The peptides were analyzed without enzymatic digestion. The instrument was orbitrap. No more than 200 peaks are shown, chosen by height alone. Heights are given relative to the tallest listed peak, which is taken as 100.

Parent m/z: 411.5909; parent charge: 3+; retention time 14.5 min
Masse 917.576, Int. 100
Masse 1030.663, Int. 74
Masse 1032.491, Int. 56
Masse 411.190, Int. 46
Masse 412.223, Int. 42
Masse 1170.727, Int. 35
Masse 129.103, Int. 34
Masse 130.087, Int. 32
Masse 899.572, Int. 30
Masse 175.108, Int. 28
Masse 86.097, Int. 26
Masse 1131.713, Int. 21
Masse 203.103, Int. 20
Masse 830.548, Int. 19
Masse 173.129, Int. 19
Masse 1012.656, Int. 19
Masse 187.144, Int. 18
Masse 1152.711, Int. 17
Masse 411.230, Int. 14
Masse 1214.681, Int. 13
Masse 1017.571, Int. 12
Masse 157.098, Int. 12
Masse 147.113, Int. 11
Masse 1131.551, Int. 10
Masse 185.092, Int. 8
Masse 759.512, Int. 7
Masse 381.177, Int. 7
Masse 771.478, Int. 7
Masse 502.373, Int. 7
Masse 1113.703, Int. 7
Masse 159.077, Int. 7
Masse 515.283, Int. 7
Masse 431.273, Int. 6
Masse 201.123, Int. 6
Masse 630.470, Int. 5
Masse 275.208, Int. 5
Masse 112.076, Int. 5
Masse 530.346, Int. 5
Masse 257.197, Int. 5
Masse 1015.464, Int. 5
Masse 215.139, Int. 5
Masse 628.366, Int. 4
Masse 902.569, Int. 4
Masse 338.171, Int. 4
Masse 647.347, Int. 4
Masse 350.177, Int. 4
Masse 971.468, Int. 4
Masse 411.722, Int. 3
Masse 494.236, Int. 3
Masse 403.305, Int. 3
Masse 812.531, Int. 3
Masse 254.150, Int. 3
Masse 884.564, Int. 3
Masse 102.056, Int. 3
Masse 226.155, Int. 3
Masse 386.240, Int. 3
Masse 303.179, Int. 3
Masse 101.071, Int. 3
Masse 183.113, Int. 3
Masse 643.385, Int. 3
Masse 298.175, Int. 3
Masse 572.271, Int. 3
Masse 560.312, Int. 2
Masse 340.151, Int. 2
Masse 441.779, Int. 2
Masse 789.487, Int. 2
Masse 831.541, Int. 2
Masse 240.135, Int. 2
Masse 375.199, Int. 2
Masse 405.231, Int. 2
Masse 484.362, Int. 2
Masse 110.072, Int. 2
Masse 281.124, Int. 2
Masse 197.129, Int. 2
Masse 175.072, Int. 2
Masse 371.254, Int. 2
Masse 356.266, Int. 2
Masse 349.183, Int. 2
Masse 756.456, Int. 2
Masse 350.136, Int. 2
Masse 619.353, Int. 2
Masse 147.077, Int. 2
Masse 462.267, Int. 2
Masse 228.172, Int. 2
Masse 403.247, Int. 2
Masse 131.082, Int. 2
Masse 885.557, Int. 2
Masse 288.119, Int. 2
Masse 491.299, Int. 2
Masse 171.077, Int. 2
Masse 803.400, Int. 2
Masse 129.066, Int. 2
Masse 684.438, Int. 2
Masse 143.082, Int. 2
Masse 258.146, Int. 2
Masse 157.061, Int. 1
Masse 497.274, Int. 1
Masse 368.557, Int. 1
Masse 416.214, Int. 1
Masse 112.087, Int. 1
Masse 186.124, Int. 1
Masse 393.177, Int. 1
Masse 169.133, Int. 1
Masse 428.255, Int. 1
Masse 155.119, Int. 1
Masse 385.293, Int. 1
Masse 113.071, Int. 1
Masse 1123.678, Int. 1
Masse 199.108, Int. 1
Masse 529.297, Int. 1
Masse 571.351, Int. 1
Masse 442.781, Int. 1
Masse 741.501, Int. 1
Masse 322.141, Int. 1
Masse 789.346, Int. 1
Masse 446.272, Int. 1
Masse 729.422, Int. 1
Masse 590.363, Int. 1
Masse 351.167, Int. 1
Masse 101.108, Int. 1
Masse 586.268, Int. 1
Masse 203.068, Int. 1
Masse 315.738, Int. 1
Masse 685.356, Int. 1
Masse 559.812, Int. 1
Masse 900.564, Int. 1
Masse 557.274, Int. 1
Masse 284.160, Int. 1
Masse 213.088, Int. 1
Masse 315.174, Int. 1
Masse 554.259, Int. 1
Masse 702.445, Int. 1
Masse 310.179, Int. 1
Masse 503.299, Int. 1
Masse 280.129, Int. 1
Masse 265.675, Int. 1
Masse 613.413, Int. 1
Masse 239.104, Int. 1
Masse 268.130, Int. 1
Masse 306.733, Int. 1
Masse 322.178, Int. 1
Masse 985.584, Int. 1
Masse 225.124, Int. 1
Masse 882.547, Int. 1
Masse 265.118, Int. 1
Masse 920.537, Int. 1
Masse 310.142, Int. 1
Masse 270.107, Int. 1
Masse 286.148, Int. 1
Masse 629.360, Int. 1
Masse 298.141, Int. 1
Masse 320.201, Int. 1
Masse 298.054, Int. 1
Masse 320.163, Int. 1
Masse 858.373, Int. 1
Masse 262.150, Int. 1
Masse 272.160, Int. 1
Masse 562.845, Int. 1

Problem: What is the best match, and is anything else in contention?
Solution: TTISAEKVKKK
P(correct): 99%

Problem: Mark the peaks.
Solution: 917.576 [y8+]; 1030.663 [y9+]; 129.103 [y1-H2O+]; 130.087 [y1-NH3+]; 899.572 [y8-H2O+]; 175.108 [a2+]; 86.097 [Imm-L/I]; 1131.713 [y10+]; 203.103 [b2+]; 830.548 [y7+]; 173.129 [internal-IS-CO]; 1012.656 [y9-H2O+]; 187.144 [internal-TI-CO]; 147.113 [y1+]; 185.092 [b2-H2O+]; 759.512 [y6+]; 502.373 [y4+]; 1113.703 [y10-H2O+]; 159.077 [internal-SA]; 201.123 [internal-IS]; 630.470 [y5+]; 275.208 [y2+]; 257.197 [y2-H2O+]; 215.139 [internal-TI]; 403.305 [y3+]; 812.531 [y7-H2O+]; 254.150 [internal-ISA-H2O]; 102.056 [Imm-E]; 183.113 [internal-IS-H2O]; 298.175 [b3-H2O+]; 240.135 [internal-EK-H2O]; 484.362 [y4-H2O+]; 197.129 [internal-TI-H2O]; 371.254 [y6-H2O++]; 356.266 [internal-KVK]; 228.172 [internal-KV]; 131.082 [internal-SA-CO]; 288.119 [internal-SAE]; 258.146 [internal-EK]; 416.214 [internal-SAEK]; 428.255 [internal-AEKV]; 385.293 [y3-H2O+]; 741.501 [y6-H2O+]; 101.108 [Imm-K]; 315.738 [y5++]; 270.107 [internal-SAE-H2O]; 272.160 [internal-ISA]
Looks chimeric with: NTPDSKKISSR/3 at m/z 411.56, with 262.150 [y2+]; 349.183 [y3+]; 462.267 [y4+]; 590.363 [y5+]; 1017.571 [y9+]